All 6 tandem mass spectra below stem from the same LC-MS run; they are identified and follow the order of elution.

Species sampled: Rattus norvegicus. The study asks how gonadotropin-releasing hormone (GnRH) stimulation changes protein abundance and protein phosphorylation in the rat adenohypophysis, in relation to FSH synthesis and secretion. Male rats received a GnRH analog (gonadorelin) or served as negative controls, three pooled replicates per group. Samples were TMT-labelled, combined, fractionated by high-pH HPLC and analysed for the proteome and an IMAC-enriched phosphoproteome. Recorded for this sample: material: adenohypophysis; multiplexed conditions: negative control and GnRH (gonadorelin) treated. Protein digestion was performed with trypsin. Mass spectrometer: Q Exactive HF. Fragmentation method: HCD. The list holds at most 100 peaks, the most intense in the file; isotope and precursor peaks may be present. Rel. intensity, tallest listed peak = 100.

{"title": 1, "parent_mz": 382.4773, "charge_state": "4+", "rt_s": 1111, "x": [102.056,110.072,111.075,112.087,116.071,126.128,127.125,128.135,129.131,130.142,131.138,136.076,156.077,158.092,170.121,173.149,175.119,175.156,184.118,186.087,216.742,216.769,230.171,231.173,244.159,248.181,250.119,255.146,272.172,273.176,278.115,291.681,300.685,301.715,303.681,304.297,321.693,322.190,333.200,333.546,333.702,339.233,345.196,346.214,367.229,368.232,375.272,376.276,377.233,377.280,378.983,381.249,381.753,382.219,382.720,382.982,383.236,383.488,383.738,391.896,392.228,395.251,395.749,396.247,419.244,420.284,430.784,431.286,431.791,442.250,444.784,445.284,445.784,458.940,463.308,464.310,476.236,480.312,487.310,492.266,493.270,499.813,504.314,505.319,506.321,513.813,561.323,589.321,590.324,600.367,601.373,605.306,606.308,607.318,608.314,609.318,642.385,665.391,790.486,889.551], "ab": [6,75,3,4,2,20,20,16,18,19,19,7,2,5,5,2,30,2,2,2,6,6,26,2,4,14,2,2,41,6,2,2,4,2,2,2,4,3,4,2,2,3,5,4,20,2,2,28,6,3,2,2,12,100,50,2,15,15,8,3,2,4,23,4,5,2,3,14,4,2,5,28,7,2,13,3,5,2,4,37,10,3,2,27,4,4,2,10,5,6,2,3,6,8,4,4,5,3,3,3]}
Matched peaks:
110.072 immonium H
376.276 y1
230.171 tag ion
127.125 tag reporter
126.128 tag reporter
367.229 b1
131.138 tag reporter
130.142 tag reporter
129.131 tag reporter
128.135 tag reporter
463.308 y2
136.076 immonium Y
600.367 y3
300.685 y3^2
333.200 b4^2
111.075 immonium H iso1
377.280 y1 iso1
339.233 a1
665.391 b4
464.310 y2 iso1
480.312 b2
291.681 y3-H2O^2
184.118 b1^2
368.232 b1 iso1
601.373 y3 iso1
231.173 tag ion iso1
333.702 b4^2 iso1
Best match: (tmt)-HLANYVHSK(tmt) (prob. 99%)
Monoisotopic mass: 1525.8771 Da; Bond coverage: 6 of 8

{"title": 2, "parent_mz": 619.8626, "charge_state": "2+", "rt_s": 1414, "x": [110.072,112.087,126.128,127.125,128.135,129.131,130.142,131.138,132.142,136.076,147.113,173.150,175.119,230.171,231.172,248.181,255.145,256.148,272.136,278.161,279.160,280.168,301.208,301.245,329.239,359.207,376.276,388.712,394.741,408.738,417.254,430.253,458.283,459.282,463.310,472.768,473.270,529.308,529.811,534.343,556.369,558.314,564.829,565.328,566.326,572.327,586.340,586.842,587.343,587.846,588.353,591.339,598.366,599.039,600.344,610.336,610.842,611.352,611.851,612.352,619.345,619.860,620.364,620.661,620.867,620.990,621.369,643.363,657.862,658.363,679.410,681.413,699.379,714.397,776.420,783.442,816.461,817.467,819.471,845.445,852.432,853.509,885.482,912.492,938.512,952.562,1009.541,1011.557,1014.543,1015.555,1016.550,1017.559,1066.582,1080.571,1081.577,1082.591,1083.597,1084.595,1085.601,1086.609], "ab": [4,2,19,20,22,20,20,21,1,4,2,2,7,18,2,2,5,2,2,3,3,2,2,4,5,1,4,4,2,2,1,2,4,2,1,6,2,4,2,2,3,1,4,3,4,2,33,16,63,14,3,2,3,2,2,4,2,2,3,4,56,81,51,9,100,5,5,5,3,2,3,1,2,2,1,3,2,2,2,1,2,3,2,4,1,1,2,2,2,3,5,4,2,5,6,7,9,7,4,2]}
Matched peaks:
619.860 p^2
620.364 p^2 iso1
128.135 tag reporter
131.138 tag reporter
129.131 tag reporter
127.125 tag reporter
130.142 tag reporter
126.128 tag reporter
230.171 tag ion
376.276 y1
231.172 tag ion iso1
611.352 p-NH3^2
301.208 b1
534.343 y3
430.253 b2
776.420 b5
558.314 b3
463.310 y2
938.512 y6
681.413 y4
132.142 tag reporter iso1
845.445 b6-H2O
Best match: (tmt)-AEQFASK(tmt) (prob. 90%)
Monoisotopic mass: 1237.7072 Da; Bond coverage: 6 of 6

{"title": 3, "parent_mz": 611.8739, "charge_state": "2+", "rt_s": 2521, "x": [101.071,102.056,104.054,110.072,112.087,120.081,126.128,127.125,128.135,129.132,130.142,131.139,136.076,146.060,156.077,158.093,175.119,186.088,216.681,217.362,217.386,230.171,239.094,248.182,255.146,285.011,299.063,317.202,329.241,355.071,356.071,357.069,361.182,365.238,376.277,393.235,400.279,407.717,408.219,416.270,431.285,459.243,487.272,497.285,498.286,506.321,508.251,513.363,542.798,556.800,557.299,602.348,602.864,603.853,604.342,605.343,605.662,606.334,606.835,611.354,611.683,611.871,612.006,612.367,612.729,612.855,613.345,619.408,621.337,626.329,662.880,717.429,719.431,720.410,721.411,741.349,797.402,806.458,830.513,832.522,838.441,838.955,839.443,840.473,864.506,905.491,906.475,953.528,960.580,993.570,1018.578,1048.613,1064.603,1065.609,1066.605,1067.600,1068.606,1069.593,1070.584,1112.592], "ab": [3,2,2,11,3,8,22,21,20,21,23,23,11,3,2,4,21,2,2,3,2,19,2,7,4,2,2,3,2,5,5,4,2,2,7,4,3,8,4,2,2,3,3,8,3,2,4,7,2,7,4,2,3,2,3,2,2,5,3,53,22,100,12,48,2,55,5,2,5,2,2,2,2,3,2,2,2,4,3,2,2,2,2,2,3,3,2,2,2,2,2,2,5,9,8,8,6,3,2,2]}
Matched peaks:
611.871 p^2
131.139 tag reporter
130.142 tag reporter
126.128 tag reporter
129.132 tag reporter
127.125 tag reporter
175.119 y1
128.135 tag reporter
230.171 tag ion
136.076 immonium Y
158.093 y1-NH3
393.235 b1
112.087 immonium R-NH3
604.342 y6
830.513 y8
864.506 b6
602.864 p-H2O^2
506.321 b2
717.429 y7
619.408 b3
605.343 y6 iso1
365.238 a1
Best match: (tmt)-YLLGTSLAR (prob. 90%); (tmt)-LYISQTLR (prob. 10%)
More than one peptide fits the precursor and some of the fragments.
Monoisotopic mass: 1221.7284 Da; Bond coverage: 5 of 8

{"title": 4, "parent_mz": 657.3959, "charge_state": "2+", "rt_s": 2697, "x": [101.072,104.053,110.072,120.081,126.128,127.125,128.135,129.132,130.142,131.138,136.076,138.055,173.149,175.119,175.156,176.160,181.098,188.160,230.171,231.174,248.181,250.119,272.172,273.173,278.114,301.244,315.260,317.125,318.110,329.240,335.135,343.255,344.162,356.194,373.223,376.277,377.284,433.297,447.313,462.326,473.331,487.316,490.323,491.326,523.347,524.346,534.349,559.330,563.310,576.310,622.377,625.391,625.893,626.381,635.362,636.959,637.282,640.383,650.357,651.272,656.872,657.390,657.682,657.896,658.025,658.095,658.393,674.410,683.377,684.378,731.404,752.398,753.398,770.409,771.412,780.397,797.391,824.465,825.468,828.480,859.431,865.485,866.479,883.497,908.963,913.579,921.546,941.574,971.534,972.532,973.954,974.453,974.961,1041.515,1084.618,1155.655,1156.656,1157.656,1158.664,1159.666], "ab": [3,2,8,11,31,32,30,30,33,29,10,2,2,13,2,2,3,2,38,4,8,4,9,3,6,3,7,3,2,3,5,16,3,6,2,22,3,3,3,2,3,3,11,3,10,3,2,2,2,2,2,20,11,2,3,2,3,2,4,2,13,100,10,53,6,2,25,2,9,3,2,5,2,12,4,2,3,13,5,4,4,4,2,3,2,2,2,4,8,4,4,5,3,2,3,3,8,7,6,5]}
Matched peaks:
657.390 p^2
657.896 p^2 iso1
230.171 tag ion
130.142 tag reporter
127.125 tag reporter
126.128 tag reporter
128.135 tag reporter
129.132 tag reporter
131.138 tag reporter
658.393 p^2 iso2
343.255 b1
175.119 y1
824.465 y8
490.323 b2
120.081 immonium F
272.172 y5^2
971.534 y9
315.260 a1
356.194 y3-NH3
825.468 y8 iso1
941.574 b7
972.532 y9 iso1
828.480 b6
231.174 tag ion iso1
491.326 b2 iso1
674.410 b4
622.377 y6-H2O
913.579 a7
462.326 a2
373.223 y3
640.383 y6
Best match: (tmt)-LFPSPGLPTR (prob. 99%)
Monoisotopic mass: 1312.7706 Da; Bond coverage: 7 of 9

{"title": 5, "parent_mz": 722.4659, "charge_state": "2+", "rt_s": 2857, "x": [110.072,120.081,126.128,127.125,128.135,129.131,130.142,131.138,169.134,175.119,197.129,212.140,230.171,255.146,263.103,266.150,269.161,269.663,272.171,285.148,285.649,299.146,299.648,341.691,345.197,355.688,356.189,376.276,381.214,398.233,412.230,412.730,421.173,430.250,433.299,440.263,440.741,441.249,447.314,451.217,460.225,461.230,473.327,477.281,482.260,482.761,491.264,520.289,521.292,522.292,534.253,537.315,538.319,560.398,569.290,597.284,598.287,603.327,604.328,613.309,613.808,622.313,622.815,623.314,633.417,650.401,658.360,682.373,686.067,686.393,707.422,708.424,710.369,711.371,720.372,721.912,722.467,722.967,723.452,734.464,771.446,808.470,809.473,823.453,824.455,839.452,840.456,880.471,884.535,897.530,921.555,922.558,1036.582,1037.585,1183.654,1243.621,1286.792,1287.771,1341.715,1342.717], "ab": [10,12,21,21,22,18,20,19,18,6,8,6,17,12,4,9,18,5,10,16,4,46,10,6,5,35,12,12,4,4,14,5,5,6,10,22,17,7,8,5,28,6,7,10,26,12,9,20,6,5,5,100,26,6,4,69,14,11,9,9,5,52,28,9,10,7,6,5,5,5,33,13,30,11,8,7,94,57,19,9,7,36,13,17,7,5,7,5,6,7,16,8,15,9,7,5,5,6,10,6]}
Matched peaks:
722.467 p^2
722.967 p^2 iso1
128.135 tag reporter
126.128 tag reporter
127.125 tag reporter
130.142 tag reporter
131.138 tag reporter
129.131 tag reporter
230.171 tag ion
376.276 y1
447.314 y2
771.446 b5
884.535 b6
430.250 b2
560.398 y3
658.360 b4
Best match: (tmt)-AEVELILAK(tmt) (prob. 90%)
Monoisotopic mass: 1442.9114 Da; Bond coverage: 6 of 8

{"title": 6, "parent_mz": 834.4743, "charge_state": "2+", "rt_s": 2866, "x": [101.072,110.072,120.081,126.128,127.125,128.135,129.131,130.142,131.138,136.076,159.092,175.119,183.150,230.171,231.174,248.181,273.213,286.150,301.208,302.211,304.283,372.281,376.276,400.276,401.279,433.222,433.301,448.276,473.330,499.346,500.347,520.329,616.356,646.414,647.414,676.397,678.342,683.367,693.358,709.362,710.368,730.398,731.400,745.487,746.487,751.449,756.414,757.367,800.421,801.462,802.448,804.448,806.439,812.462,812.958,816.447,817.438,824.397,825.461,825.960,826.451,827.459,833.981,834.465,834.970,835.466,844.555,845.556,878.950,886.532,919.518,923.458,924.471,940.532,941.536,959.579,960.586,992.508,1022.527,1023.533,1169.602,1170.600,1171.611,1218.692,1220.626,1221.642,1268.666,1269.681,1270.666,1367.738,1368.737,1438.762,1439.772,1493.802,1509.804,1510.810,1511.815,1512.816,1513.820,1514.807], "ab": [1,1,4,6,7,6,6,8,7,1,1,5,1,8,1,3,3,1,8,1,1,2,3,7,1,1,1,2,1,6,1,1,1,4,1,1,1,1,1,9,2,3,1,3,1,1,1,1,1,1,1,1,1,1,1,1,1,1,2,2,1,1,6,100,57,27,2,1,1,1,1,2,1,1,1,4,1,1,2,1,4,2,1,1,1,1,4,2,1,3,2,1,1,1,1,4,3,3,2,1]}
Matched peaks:
709.362 y6
301.208 b1
130.142 tag reporter
230.171 tag ion
400.276 b2
131.138 tag reporter
127.125 tag reporter
126.128 tag reporter
128.135 tag reporter
129.131 tag reporter
499.346 b3
175.119 y1
959.579 b7
1268.666 y11
646.414 b4
1169.602 y10
120.081 immonium F
745.487 b5
273.213 a1
1367.738 y12
710.368 y6 iso1
1170.600 y10 iso1
923.458 y8
1022.527 y9
1368.737 y12 iso1
825.960 p-H2O^2 iso1
825.461 p-H2O^2
372.281 a2
844.555 b6
960.586 b7 iso1
286.150 y2-NH3
500.347 b3 iso1
824.397 y7
746.487 b5 iso1
1023.533 y9 iso1
101.072 immonium Q
433.222 y3-NH3
647.414 b4 iso1
401.279 b2 iso1
1218.692 b10
1493.802 b12
231.174 tag ion iso1
1171.611 y10 iso2
302.211 b1 iso1
845.556 b6 iso1
Best match: (tmt)-AVVFVVDSATFQR (prob. 99%)
Monoisotopic mass: 1666.9245 Da; Bond coverage: 9 of 12